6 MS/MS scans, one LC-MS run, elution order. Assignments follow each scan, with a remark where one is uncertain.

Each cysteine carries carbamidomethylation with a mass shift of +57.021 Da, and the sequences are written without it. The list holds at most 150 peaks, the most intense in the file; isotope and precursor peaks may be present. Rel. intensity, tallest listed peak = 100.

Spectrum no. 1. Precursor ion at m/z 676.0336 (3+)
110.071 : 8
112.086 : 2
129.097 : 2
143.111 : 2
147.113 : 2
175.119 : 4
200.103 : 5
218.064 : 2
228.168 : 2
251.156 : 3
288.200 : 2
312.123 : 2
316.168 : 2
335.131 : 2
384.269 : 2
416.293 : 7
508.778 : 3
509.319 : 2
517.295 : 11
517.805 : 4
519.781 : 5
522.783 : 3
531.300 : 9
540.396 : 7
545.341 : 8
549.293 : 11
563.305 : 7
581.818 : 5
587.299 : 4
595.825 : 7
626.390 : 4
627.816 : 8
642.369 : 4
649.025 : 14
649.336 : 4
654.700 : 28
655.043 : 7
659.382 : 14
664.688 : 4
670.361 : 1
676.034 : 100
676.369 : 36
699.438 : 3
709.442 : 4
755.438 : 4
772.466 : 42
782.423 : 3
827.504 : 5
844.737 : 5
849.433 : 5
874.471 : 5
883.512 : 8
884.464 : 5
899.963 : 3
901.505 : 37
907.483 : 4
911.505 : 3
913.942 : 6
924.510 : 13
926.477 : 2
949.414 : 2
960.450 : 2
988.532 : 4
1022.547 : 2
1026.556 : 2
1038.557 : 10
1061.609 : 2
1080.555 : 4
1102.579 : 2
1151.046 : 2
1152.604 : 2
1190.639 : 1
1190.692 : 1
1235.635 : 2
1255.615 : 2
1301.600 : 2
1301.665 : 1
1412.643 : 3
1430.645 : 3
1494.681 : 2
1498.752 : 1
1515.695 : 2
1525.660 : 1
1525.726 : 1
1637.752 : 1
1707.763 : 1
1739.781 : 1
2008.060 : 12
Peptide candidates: no reliable match
Precursor neutral mass: 2025.079 Da

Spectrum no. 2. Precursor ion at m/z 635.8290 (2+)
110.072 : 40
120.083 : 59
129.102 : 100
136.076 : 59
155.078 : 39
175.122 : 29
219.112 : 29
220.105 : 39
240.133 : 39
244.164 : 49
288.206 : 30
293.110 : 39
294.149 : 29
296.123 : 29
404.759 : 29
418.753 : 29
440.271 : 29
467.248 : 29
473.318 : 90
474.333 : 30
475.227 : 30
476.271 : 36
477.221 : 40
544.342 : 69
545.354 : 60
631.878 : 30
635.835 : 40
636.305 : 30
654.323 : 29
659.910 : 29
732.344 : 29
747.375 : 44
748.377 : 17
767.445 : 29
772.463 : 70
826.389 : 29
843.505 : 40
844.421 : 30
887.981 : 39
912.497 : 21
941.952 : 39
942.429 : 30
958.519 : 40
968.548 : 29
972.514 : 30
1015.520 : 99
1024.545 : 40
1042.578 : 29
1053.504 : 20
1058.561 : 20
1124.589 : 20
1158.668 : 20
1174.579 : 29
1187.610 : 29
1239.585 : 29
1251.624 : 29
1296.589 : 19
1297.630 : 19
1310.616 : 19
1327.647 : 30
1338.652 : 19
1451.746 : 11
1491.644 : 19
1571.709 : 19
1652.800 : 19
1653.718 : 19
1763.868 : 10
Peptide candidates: unassigned
Precursor neutral mass: 1269.643 Da

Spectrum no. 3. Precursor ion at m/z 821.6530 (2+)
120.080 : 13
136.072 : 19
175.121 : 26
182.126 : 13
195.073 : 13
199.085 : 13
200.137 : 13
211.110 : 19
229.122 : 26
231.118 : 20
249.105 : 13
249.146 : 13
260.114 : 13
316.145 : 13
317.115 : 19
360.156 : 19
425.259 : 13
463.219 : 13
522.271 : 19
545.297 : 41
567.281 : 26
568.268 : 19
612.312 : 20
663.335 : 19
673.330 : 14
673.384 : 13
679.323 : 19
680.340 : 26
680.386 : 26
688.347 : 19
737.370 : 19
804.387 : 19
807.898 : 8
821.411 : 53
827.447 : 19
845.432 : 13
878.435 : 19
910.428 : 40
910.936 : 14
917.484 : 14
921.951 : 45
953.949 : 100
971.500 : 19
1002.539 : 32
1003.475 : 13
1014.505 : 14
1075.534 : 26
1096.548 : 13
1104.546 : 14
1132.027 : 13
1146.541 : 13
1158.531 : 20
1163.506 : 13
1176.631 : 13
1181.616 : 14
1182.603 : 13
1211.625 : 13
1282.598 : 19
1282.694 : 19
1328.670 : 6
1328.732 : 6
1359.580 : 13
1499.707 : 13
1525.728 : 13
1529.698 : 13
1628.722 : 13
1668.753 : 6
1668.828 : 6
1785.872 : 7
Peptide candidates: none found
Precursor neutral mass: 1641.291 Da

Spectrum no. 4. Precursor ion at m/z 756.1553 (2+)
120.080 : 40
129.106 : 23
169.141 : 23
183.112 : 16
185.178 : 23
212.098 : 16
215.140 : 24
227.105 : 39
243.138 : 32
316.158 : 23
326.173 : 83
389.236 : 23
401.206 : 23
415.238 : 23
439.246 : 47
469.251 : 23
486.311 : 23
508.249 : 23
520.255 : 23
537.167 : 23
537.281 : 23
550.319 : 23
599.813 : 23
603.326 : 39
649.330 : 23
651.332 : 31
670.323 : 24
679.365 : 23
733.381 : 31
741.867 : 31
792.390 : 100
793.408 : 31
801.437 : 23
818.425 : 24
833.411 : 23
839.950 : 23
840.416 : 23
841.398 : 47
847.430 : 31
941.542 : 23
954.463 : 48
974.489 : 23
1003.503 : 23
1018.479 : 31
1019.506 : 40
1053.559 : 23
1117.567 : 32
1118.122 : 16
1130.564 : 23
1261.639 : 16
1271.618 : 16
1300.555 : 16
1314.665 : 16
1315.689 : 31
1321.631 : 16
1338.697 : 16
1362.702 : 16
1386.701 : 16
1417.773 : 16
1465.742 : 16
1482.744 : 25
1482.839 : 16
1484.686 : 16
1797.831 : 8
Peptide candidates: no confident match
Precursor neutral mass: 1510.296 Da

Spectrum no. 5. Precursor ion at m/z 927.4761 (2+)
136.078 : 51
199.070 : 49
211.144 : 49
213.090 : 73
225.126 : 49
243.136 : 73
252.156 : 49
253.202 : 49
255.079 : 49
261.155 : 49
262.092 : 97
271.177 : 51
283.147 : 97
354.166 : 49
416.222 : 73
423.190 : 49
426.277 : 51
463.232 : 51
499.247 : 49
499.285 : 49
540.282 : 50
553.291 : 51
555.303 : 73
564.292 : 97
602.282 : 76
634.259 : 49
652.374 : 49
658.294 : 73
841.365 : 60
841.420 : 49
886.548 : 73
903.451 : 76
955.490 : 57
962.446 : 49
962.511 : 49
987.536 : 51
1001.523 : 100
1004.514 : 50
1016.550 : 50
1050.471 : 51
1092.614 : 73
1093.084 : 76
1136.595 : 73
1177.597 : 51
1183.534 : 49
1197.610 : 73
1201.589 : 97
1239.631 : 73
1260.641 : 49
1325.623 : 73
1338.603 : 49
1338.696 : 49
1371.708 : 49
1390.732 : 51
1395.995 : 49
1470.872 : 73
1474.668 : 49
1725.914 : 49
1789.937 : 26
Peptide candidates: unknown
Precursor neutral mass: 1852.938 Da

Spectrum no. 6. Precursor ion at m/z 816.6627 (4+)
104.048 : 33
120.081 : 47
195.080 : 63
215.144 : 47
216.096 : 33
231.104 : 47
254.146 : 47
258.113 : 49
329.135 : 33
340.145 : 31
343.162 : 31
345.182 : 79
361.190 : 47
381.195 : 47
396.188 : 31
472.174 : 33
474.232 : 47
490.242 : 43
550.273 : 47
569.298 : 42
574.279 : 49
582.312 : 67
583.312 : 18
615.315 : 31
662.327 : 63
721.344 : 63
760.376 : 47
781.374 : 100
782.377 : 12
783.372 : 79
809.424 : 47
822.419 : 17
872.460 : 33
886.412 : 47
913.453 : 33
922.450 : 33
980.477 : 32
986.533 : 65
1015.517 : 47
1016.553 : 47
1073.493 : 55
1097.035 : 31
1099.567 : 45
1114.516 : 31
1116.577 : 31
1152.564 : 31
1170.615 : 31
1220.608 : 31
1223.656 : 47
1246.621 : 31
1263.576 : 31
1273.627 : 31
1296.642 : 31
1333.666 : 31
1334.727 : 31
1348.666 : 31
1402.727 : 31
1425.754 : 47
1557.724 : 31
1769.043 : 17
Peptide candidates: none found
Precursor neutral mass: 3262.622 Da

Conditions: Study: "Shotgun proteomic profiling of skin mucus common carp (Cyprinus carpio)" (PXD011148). Biological source: Cyprinus carpio. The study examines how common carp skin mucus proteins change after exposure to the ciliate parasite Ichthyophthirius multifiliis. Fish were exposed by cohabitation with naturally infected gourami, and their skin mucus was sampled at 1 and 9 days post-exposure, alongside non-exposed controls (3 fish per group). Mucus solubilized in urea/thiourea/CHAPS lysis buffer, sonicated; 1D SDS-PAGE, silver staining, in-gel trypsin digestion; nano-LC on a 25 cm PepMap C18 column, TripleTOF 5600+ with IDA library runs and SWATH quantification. Conditions of this sample: material: skin mucus; treatment: Ichthyophthirius multifiliis exposure by cohabitation; time: 1 day post-exposure; group: exposed 1 day. The protease used was trypsin. Spectra from TripleTOF 5600.